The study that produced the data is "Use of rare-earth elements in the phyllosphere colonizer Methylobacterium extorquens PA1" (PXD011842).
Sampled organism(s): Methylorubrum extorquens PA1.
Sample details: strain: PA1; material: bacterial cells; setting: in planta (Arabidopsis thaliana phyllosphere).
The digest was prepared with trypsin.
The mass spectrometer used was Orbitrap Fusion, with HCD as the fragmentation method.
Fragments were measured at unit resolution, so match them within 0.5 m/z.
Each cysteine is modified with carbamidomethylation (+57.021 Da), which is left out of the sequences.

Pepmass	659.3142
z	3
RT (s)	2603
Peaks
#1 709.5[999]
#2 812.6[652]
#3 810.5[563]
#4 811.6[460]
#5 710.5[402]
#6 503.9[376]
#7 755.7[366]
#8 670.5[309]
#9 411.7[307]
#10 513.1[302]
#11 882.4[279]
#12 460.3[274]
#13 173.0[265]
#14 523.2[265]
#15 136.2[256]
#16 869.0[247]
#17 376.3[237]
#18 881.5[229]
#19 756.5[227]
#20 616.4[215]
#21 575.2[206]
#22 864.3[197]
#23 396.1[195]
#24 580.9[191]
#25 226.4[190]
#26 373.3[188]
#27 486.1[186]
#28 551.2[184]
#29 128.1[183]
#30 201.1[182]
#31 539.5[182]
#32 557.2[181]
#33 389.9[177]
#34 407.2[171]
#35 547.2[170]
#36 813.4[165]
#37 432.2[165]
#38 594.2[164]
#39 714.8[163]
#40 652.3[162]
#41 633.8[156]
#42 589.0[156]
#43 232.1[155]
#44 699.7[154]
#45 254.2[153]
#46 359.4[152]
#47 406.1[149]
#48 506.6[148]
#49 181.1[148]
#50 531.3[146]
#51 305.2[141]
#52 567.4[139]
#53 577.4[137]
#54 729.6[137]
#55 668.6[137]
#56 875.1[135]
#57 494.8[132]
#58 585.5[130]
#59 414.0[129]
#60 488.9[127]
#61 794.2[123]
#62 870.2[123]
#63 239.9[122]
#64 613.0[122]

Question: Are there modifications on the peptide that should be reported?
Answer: Modifications to report: none.

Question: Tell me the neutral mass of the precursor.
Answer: It is 1974.921 Da, since (m/z − 1.00728) × 3 gives that value.

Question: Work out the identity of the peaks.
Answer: 305.2 -> y3 +GTK | 376.3 -> y4 +A | 523.2 -> y5 +F | 652.3 -> y6 +E | 709.5 -> y7 +G | 810.5 -> y8 +T | 881.5 -> y9 +A | 373.3 -> b4 | 531.3 -> b6 +GT | 411.7 -> b8²⁺ +YQ | 513.1 -> b10²⁺ +DS | 503.9 -> b10-H2O²⁺ | 539.5 -> b11-H2O²⁺ | 136.2 -> imm. Y | 710.5 -> y7 isotope

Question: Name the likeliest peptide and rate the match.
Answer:
  VTATGTYQDSAATGEFAGTK [confident, 99%]

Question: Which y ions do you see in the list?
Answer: y3, y4, y5, y6, y7, y8 and y9.

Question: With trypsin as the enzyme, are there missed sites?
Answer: No missed cleavages.

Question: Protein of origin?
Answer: DUF3224 domain-containing protein (BK022_11170, A0A1S1P5R9), residues 117 to 136.

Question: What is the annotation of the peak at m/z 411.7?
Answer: That peak, m/z 411.7, is b8²⁺: the first 8 residues (VTATGTYQ), charge 2+.